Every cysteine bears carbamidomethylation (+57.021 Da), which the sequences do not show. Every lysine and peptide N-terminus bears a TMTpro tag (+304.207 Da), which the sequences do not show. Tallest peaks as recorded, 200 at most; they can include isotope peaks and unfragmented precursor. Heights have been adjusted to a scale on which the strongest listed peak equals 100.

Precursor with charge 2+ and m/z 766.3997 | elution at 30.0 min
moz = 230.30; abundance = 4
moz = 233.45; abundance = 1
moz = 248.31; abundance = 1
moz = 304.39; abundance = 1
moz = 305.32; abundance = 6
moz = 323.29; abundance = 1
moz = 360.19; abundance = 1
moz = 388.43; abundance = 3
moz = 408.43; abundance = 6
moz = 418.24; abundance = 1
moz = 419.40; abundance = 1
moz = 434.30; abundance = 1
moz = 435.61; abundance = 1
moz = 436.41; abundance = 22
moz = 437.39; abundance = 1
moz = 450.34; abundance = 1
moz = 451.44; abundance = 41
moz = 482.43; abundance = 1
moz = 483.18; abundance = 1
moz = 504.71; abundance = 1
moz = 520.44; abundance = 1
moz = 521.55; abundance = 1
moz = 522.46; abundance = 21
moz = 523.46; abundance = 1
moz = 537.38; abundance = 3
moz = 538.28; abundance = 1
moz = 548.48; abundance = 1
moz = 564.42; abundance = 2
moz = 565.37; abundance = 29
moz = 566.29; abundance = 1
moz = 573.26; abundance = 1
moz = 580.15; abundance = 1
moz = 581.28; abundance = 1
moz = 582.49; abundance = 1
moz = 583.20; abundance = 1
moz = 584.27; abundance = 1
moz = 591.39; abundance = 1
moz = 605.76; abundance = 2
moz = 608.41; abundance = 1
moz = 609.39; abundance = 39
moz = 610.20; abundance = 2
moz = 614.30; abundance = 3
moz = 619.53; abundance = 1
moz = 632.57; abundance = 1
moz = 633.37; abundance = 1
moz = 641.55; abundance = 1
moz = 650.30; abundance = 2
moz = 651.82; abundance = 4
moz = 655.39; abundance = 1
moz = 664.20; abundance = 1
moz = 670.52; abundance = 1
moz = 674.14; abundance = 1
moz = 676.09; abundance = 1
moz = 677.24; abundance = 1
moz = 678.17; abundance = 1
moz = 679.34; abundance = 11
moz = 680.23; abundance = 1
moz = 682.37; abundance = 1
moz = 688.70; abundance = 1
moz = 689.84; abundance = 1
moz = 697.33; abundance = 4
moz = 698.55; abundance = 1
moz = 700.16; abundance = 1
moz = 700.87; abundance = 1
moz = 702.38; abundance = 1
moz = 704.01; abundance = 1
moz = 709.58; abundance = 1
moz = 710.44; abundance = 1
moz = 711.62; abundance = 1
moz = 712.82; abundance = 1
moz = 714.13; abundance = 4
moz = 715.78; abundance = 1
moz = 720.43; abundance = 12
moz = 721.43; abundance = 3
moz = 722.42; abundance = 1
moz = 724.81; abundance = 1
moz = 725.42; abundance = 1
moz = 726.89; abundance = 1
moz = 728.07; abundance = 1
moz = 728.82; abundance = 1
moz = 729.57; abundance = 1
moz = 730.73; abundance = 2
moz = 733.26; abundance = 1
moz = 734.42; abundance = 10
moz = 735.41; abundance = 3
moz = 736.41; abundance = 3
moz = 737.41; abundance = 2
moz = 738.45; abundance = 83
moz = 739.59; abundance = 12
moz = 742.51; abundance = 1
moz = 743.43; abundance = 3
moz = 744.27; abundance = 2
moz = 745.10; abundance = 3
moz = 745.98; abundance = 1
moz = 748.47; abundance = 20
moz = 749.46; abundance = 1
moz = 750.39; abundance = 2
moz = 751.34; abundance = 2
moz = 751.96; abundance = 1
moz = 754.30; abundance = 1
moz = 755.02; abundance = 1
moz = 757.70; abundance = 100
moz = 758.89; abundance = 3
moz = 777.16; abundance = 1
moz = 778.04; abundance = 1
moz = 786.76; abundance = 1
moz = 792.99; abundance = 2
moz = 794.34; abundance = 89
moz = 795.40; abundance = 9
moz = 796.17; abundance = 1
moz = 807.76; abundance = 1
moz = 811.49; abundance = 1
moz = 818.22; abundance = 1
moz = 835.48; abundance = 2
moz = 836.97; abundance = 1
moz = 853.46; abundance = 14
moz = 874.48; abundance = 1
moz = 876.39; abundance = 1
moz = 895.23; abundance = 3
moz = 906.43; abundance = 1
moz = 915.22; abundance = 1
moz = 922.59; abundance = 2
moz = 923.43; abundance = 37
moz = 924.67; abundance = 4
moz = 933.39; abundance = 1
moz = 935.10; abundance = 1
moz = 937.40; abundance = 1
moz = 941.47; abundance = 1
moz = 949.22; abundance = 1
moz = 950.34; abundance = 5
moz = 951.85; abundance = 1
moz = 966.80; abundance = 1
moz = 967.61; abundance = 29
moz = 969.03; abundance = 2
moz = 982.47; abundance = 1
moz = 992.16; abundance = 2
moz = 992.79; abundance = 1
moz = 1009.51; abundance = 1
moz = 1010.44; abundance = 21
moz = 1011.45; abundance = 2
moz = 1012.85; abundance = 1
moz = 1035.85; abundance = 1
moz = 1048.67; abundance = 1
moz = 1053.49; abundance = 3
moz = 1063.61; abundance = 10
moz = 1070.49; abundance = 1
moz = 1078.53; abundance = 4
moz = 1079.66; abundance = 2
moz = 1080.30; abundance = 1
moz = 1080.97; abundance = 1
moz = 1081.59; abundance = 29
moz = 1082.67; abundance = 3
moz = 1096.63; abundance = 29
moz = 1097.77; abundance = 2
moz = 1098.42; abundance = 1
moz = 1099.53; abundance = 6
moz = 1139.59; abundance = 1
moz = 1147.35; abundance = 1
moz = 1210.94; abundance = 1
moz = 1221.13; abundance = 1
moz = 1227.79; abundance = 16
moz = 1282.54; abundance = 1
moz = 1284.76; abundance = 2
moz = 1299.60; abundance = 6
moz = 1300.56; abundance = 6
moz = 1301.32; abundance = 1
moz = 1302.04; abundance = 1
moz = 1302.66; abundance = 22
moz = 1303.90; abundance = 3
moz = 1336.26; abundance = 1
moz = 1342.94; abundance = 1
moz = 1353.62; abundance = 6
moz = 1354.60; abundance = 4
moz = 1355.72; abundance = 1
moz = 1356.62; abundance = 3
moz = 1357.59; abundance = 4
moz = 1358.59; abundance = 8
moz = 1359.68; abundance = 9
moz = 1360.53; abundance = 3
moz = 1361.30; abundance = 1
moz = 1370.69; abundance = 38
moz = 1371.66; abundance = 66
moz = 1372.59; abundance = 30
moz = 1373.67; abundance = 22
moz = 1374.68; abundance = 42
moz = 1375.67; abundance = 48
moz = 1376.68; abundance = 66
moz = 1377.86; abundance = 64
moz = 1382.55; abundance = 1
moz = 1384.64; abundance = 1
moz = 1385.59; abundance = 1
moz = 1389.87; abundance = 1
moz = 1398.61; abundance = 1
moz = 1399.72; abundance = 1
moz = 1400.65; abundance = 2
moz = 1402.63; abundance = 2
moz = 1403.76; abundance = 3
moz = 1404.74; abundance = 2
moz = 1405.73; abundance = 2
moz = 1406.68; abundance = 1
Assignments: 408.43 a1+, 436.41 b1+, 437.39 b1+ iso1, 451.44 y1+, 522.46 y2+, 523.46 y2+ iso1, 537.38 a2+, 565.37 b2+, 566.29 b2+ iso1, 609.39 y3+, 610.20 y3+ iso1, 679.34 b3+, 680.23 b3+ iso1, 720.43 y4-H2O+, 738.45 y4+, 739.59 y4+ iso1, 757.70 prec-H2O++, 794.34 b4+, 795.40 b4+ iso1, 835.48 y5-H2O+, 853.46 y5+, 923.43 b5+, 967.61 y6+, 1010.44 b6+, 1011.45 b6+ iso1, 1053.49 a7+, 1063.61 b7-H2O+, 1078.53 y7-H2O+, 1079.66 y7-H2O+ iso1, 1081.59 b7+, 1082.67 b7+ iso1, 1096.63 y7+, 1097.77 y7+ iso1
Best hit: MENDESAK, probability 0.99
Modified residues: only the fixed ones
Elemental formula: C51[13C]14H108N12[15N]4O23S
Monoisotopic mass: 1530.7845 Da
Mass error: +0.2 ppm
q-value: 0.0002
Order not fixed by the main ion series: none

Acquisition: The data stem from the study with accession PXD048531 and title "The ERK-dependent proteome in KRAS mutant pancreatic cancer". Sample: Homo sapiens. Sample conditions: material: cultured cells; health: pancreatic ductal adenocarcinoma (KRAS mutant); extract: total peptides (global proteome); multiplexed conditions: SCH772984 1 uM vs vehicle (DMSO), 1 h and 24 h; fraction: 8. Proteins were proteolysed with trypsin. Instrument: Orbitrap Fusion Lumos, CID. MS2 resolution: low (0.5 m/z tolerance).